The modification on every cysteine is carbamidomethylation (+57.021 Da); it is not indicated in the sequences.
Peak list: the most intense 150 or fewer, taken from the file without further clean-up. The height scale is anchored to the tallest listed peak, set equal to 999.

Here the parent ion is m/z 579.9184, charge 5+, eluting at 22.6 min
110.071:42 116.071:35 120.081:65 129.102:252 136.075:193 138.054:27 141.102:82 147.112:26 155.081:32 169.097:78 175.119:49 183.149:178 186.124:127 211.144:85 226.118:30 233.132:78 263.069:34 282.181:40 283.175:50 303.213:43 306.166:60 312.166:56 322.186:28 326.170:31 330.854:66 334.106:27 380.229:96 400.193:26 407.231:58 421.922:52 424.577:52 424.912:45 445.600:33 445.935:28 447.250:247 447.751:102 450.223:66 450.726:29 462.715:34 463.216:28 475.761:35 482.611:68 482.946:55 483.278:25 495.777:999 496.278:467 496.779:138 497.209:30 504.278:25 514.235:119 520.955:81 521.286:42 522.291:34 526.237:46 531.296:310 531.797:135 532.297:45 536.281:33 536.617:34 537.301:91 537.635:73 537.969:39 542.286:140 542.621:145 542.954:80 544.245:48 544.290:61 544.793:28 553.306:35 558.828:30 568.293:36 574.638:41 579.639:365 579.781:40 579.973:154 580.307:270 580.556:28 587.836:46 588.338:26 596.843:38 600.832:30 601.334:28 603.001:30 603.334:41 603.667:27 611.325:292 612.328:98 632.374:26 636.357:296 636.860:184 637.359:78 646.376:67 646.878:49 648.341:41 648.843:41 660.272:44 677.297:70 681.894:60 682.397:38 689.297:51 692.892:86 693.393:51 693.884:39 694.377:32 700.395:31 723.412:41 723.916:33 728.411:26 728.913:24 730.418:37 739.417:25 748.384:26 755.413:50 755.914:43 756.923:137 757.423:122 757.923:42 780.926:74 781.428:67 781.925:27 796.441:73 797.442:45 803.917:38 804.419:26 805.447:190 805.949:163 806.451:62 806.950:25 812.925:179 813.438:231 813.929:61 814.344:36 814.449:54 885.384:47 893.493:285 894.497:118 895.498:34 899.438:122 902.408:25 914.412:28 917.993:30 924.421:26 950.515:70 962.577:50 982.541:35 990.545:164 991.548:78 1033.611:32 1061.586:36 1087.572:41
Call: GSGKPSRPSKPIVAM[Oxidation]DPIAPPGKPQNPR
P(correct): 0.99
Mods: oxidation on M15 | Monoisotopic mass: 2894.5549 Da | Share of listed intensity explained: 54% | Neutral mass: 2894.556 Da
Annotation: y1 (175.119), y5 (611.325), y5^2 (306.166), y6 (739.417), y7 (796.441), y8 (893.493), y8^2 (447.250), y9 (990.545), y9^2 (495.777), y9^3 (330.854), y10 (1061.586), y10^2 (531.296), y11^2 (587.836), y12^2 (636.357), y12^3 (424.577), b10 (982.541), b12^2 (596.843), b13^2 (646.376), b14^2 (681.894), b15^2 (755.413), b16^2 (812.925), b16^3 (542.286), b17^3 (574.638), b18^2 (917.993), b4-18 (312.166), b16-18^2 (803.917), internal AP-28 (141.102), internal PG (155.081), internal AP (169.097), internal PI-28 (183.149), internal GK (186.124), internal PI (211.144), internal PQ (226.118), internal M[Oxidation]D (263.069), internal PIA (282.181), internal GKP (283.175), internal DPI (326.170), internal AM[Oxidation]D (334.106), internal PPGK (380.229), y12^3 M+1 (424.912), y8^2 M+1 (447.751), y9^2 M+1 (496.278), y9^2 M+2 (496.779), y10^2 M+1 (531.797), y10^2 M+2 (532.297), b16^3 M+1 (542.621), b16^3 M+2 (542.954), y11^2 M+1 (588.338), y5 M+1 (612.328), y12^2 M+1 (636.860), y12^2 M+2 (637.359), b13^2 M+1 (646.878), b14^2 M+1 (682.397), b15^2 M+1 (755.914), y7 M+1 (797.442), b16-18^2 M+1 (804.419), y8 M+1 (894.497), y8 M+2 (895.498), y9 M+1 (991.548)

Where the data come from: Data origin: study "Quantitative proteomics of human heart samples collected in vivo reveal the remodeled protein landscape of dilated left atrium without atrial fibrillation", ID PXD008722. Biological source: Homo sapiens. Experimental condition: material: right atrium biopsy; clinical group: mitral valve regurgitation; fraction: 4. Cleavage enzyme: trypsin. MS instrument: Q Exactive | fragmentation: HCD.